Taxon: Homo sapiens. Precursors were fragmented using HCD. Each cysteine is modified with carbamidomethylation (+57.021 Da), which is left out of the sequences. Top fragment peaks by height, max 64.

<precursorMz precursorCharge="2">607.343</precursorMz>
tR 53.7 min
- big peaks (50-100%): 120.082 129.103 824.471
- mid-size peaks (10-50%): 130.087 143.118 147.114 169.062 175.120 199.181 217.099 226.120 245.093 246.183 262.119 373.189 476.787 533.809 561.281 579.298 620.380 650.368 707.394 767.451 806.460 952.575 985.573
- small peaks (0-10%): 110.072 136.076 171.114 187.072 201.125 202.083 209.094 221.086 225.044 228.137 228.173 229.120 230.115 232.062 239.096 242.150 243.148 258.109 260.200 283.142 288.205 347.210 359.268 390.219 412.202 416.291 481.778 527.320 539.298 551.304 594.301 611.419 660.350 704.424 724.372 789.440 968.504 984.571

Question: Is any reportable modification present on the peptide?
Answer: Nope.

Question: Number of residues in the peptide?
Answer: It has 11 residues.

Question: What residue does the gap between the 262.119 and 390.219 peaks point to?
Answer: The spacing of 128.100 matches lysine (K), whose residue mass is 128.095.

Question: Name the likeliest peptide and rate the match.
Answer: FNKGFGFGLVK - 99%

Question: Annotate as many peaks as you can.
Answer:
129.103: y1-H2O
824.471: y8
120.082: imm F
620.380: y6
147.114: y1
952.575: y9
130.087: y1-NH3
767.451: y7
262.119: b2
246.183: y2
245.093: b2-NH3
143.118: internal GL-CO
476.787: y9++
533.809: y10++
373.189: b3-NH3
416.291: y4
243.148: internal NK
968.504: b9
171.114: internal GL
390.219: b3
228.173: y2-H2O
359.268: y3

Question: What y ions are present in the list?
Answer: y1, y2, y3, y4, y6, y7, y8, y9 and y10.

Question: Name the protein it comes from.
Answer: Non-selective voltage-gated ion channel VDAC2 (VDAC2, P45880), residues 29 to 39.

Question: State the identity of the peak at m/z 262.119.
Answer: The peak at m/z 262.119 belongs to b2, i.e. the first 2 residues (FN), charge 1+.

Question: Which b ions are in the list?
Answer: b2, b3 and b9.